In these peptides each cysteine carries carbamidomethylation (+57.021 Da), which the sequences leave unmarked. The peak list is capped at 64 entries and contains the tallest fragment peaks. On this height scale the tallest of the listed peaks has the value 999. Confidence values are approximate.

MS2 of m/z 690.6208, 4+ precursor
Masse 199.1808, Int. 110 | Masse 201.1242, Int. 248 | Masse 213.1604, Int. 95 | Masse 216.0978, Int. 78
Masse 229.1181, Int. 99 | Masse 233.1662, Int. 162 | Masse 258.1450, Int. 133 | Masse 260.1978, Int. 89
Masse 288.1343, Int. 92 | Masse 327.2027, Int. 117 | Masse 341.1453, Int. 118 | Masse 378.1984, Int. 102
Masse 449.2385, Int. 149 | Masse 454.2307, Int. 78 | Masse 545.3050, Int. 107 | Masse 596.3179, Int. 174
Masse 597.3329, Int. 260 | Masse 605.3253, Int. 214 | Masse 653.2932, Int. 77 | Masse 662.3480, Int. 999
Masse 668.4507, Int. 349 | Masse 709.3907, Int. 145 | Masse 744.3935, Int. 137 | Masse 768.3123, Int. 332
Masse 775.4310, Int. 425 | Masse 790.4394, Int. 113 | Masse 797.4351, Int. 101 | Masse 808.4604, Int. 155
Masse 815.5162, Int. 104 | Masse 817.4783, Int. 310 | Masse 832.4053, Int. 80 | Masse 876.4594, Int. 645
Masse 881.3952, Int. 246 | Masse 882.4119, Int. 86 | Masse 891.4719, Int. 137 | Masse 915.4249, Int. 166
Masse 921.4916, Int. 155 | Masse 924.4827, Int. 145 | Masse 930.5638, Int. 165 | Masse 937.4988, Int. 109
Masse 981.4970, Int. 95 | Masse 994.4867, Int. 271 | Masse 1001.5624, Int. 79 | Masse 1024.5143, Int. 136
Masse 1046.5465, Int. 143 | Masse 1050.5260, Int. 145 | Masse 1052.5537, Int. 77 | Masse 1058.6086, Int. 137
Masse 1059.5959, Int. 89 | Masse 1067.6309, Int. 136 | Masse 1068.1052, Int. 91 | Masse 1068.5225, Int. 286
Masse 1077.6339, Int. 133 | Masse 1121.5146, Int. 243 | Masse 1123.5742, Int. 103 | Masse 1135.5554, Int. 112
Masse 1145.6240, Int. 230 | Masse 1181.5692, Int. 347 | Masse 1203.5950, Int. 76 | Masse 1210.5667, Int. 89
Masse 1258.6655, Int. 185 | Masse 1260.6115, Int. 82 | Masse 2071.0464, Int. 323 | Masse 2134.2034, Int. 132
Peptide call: VLNFALSEEVRPQDTVSVIGGVAGSSK [high]
Modifications: none; Molecular formula: C120H199N33O41; Calculated monoisotopic mass: 2758.4501 Da; Error: +1.4 ppm; From protein: Aminopeptidase (npepps, A0A8M1NSE3); Precursor neutral mass: 2758.454 Da
Annotated peaks: 213.1604 b2 | 216.0978 AGS internal | 327.2027 b3 | 341.1453 PQD internal | 378.1984 y4 | 449.2385 y5 | 545.3050 b5 | 605.3253 y7 | 662.3480 y8 | 775.4310 y9 | 1258.6655 b11

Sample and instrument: The sample was taken from Danio rerio. Experimental condition: material: regenerating mandible tissue. enzyme=trypsin. Note that the instrument was Q Exactive HF. Note that fragments of known charge are reported as if singly charged.